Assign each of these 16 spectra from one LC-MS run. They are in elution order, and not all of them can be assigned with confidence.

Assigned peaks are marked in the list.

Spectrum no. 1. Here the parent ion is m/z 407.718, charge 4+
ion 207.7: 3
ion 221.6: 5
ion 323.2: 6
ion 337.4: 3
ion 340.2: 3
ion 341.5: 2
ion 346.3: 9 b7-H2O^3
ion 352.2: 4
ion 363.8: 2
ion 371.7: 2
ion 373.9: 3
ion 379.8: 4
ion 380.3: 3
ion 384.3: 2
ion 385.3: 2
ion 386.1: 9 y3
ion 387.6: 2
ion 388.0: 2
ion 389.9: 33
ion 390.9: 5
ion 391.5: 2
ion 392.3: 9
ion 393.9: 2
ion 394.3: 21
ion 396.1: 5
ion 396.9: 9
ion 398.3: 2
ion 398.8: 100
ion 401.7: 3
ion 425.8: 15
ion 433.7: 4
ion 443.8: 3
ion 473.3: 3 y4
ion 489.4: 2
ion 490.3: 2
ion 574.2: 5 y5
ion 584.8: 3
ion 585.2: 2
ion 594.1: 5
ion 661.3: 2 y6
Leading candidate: (tmtpro)-HSSIHTSTSPNR - 50% / something unlisted - 50%

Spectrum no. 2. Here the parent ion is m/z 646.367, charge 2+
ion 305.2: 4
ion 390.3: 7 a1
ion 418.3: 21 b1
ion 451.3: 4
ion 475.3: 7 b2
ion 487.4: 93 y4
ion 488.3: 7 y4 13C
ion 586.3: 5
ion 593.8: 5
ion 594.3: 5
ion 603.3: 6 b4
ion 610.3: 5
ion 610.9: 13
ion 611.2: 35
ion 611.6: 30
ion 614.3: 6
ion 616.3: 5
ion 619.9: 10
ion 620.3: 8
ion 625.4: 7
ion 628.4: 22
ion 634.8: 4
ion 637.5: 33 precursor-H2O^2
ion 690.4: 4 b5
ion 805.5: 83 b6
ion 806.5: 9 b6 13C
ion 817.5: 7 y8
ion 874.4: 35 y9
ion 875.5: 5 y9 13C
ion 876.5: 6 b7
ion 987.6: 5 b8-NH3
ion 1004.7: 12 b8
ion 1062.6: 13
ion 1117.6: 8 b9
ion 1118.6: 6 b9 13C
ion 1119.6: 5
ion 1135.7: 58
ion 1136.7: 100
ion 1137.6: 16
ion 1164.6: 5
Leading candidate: (tmtpro)-LGGASDAQLR - 99%

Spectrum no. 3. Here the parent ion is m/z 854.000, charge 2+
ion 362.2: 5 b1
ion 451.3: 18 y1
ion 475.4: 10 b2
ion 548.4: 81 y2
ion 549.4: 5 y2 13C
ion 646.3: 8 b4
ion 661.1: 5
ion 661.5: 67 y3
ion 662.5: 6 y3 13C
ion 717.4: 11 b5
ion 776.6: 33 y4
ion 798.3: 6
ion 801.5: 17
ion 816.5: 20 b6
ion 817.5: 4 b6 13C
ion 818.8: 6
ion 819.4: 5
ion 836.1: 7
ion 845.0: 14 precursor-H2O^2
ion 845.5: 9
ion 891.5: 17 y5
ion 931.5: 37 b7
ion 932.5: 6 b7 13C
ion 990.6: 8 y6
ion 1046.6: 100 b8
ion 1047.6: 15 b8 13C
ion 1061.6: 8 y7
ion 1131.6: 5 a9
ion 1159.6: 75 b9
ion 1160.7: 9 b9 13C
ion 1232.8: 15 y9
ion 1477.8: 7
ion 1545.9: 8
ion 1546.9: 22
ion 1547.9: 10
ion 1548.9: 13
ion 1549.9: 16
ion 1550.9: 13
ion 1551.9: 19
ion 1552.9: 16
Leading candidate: (tmtpro)-GIGNAVN(deam)DLPK(tmtpro) - 99%

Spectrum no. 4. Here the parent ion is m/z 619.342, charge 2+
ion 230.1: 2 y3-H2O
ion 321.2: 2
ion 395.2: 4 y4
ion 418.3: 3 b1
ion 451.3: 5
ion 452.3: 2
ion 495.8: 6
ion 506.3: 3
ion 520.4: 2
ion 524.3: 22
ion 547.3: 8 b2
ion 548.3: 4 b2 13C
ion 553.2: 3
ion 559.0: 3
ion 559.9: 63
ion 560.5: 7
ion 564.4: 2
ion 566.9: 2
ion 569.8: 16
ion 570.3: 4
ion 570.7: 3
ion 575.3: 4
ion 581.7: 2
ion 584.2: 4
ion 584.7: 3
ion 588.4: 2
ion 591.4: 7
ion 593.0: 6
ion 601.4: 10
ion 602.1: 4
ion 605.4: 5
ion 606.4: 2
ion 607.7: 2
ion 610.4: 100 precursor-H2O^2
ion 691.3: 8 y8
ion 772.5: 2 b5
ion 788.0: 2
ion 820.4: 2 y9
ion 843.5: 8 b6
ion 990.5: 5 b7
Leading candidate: (tmtpro)-IEPGAAFGAT - 99%

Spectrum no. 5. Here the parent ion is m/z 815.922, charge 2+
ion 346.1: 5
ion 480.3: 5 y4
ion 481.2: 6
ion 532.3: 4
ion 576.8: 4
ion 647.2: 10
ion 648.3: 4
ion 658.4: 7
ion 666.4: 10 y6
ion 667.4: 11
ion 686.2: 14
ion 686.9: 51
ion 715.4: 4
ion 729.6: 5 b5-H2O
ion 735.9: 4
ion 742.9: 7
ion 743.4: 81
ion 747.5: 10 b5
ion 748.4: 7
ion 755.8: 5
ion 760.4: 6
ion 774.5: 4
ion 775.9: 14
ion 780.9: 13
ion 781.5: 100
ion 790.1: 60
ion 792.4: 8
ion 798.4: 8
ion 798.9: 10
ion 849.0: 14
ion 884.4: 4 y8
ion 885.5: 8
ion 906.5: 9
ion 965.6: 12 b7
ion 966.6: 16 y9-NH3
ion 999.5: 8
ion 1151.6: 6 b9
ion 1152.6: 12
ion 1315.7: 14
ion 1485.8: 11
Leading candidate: (tmtpro)-GGTQVAFGEYGIQ - 55% / something unlisted - 45%

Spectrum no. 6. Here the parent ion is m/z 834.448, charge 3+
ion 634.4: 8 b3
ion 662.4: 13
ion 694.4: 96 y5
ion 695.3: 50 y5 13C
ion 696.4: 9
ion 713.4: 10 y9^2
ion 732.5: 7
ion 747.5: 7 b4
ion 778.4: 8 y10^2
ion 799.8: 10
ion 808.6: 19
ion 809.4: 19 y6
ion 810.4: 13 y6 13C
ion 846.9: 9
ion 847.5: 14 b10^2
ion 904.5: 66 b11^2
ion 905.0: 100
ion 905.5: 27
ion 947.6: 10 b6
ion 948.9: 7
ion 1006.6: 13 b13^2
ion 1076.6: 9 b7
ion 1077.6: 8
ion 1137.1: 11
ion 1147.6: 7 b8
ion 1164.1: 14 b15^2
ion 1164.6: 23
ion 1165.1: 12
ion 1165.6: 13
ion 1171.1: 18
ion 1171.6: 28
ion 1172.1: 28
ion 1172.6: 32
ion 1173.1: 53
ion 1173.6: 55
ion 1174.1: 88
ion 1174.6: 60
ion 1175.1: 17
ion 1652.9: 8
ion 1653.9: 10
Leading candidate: (tmtpro)-SQNLAEEAIK(tmtpro)N(deam)GFWER - 99%

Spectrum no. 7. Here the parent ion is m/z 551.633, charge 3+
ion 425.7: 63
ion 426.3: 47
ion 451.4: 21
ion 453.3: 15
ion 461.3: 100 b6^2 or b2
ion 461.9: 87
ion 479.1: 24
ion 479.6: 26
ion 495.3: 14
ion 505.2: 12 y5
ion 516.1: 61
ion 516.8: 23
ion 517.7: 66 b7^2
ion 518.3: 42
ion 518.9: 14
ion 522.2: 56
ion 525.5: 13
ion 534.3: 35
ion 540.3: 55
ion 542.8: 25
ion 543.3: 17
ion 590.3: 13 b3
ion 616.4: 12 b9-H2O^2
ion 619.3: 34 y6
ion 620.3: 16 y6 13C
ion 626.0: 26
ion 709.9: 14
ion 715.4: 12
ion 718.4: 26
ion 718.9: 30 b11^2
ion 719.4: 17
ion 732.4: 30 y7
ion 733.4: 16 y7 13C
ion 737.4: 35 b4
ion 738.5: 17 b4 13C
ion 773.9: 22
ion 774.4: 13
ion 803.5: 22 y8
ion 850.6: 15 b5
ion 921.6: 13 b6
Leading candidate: (tmtpro)-GVEFIAINTDAQA - 99%

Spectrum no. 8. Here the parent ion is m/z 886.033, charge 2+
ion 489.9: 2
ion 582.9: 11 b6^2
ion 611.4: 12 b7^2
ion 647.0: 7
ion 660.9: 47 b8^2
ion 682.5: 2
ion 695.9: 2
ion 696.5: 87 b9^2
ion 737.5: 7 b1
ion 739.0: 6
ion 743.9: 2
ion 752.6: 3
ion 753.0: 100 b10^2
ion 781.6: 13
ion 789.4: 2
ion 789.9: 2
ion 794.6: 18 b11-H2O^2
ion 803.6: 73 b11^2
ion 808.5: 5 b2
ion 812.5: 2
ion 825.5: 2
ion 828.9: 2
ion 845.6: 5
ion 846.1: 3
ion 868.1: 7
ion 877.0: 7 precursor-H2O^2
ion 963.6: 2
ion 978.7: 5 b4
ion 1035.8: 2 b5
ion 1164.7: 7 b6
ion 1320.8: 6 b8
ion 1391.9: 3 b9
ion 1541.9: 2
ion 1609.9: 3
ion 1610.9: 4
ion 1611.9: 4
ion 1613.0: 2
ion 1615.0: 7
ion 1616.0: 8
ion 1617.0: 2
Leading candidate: (tmtpro)-K(tmtpro)AGLGEGVALTF - 99%

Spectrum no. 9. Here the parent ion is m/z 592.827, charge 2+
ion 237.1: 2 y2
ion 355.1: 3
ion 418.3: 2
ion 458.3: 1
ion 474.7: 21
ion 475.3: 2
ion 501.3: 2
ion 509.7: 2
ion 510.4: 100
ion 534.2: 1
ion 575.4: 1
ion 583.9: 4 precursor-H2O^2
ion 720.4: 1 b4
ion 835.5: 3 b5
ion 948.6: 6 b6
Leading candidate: (tmtpro)-SQSLDLAF - 90%

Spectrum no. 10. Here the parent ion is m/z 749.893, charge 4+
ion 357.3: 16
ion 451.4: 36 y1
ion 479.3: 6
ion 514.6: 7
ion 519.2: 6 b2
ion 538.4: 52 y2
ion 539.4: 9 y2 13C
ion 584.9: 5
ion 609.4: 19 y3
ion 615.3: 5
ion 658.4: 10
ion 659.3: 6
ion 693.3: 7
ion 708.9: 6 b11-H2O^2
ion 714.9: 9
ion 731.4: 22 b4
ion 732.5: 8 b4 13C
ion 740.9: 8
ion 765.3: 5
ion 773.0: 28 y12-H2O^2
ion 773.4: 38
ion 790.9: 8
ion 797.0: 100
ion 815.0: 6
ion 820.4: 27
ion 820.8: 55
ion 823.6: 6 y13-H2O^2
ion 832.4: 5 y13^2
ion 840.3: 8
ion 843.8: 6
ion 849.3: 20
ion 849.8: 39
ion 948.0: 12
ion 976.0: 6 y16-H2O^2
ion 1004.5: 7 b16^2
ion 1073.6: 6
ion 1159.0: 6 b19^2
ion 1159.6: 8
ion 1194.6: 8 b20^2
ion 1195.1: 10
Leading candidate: (tmtpro)-VDPDPEAGTFTLEFALHDGAASK(tmtpro) - 90%

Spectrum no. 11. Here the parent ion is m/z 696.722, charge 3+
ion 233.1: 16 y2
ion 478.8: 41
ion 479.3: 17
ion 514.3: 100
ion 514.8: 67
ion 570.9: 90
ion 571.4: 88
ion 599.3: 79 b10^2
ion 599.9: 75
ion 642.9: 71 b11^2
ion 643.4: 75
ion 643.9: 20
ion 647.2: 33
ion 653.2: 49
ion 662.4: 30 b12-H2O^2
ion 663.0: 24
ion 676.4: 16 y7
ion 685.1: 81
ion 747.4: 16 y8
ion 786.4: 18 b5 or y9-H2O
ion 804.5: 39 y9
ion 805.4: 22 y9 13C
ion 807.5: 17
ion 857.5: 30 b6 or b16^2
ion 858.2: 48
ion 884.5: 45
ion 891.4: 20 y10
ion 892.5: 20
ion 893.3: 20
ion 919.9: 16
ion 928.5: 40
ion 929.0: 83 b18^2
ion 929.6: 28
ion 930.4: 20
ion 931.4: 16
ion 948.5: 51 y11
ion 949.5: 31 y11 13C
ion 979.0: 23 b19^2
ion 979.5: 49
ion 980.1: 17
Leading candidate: (tmtpro)-VGEPVAVALGSGAEATAATL - 90%

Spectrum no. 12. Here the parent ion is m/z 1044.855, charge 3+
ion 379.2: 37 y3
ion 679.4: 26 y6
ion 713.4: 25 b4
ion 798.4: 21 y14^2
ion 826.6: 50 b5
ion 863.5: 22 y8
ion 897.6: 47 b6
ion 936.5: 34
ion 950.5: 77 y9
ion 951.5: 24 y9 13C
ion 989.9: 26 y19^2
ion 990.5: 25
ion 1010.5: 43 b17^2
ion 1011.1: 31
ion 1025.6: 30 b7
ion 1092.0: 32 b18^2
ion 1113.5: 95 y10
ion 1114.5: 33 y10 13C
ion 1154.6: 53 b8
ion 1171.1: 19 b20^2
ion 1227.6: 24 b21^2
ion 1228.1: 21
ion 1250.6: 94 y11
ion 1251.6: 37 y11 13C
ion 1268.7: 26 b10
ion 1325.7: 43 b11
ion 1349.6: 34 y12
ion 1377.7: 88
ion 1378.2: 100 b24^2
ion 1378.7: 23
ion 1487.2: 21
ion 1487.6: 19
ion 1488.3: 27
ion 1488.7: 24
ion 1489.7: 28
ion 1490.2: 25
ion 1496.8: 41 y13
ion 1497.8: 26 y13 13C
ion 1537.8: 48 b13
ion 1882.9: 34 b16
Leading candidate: (tmtpro)-GFGFIAQEGGGPDVFVHYSAINAN(deam)GFR - 95%

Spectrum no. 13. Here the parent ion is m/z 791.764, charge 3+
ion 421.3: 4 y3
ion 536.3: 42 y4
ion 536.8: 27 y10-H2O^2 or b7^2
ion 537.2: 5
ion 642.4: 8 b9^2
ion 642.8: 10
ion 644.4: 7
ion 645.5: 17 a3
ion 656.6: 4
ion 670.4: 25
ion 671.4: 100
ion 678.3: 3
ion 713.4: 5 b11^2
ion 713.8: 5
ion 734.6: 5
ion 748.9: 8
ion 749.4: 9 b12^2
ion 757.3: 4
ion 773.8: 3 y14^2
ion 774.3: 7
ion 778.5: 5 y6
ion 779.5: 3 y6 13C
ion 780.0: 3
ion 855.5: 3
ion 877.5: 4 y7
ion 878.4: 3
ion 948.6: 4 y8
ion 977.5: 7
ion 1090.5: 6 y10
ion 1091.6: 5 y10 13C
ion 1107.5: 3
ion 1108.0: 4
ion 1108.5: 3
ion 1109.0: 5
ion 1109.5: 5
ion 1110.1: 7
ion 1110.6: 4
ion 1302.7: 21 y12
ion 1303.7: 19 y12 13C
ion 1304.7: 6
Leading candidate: (tmtpro)-RVLPGEDPDAAAVLEDVFR - 99%

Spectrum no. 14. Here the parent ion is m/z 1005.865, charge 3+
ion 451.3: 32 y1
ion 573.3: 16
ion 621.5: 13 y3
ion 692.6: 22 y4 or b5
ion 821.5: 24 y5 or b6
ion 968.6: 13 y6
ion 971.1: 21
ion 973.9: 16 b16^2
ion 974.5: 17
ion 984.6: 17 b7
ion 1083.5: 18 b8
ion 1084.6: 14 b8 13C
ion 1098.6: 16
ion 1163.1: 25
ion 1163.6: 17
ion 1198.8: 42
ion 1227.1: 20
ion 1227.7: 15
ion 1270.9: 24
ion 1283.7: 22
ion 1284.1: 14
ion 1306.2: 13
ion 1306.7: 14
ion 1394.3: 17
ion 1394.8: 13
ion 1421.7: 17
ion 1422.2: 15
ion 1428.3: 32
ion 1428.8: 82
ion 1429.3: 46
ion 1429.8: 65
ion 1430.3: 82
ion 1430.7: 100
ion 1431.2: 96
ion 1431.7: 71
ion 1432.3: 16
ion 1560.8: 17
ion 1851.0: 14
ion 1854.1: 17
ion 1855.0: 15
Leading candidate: (tmtpro)-TAGASEYVLGQELTAETFEAGIK(tmtpro) plus a sodium ion in place of a proton (+21.982 Da), site not determined - 40% / something unlisted - 60%

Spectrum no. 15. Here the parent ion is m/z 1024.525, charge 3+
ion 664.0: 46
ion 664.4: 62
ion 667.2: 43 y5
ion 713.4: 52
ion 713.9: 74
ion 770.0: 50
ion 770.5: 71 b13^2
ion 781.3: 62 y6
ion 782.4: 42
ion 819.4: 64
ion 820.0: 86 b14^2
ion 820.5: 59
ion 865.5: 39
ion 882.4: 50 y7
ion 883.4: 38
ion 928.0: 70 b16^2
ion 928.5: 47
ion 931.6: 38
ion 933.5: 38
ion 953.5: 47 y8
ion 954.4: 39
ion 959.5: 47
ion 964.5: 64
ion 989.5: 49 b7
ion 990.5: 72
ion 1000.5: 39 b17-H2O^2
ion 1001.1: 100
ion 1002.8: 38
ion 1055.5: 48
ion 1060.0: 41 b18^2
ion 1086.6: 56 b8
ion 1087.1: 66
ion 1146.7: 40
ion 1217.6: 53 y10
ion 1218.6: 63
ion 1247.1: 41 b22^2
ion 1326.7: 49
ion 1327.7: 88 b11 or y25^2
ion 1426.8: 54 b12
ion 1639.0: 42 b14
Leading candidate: (tmtpro)-LEQQ(deam)GAGPAAVVLVDTYTATNSFEER - 40% / (tmtpro)-LEQ(deam)QGAGPAAVVLVDTYTATNSFEER - 35% / something unlisted - 25%
The site of the modification is ambiguous.

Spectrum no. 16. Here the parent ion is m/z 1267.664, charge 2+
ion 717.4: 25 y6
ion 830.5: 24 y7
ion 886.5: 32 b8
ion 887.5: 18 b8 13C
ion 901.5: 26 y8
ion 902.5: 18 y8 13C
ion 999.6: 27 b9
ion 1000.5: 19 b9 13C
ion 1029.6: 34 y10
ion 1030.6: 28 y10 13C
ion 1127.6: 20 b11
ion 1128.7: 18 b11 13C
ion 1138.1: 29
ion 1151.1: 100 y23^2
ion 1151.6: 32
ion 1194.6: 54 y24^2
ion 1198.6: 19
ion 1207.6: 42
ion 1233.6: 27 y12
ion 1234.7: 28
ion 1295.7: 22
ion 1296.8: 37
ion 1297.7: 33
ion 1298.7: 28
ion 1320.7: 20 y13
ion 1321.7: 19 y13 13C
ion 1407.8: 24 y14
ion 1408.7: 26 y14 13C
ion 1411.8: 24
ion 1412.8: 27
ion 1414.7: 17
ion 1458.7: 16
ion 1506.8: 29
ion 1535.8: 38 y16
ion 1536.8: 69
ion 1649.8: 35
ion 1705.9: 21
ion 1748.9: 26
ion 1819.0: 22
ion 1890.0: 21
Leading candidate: M(ox)SQEPVVVIGASSGFGAALAQELTR - 90%

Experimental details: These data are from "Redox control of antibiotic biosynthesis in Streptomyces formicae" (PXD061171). Taxon: Streptomyces formicae. Sample details: material: whole-cell biomass; medium: SFM agar; time: 5 days growth. The enzyme used for digestion was trypsin. Fragmentation by CID; spectra measured on Orbitrap Eclipse. Fragment m/z values are accurate only to about 0.5.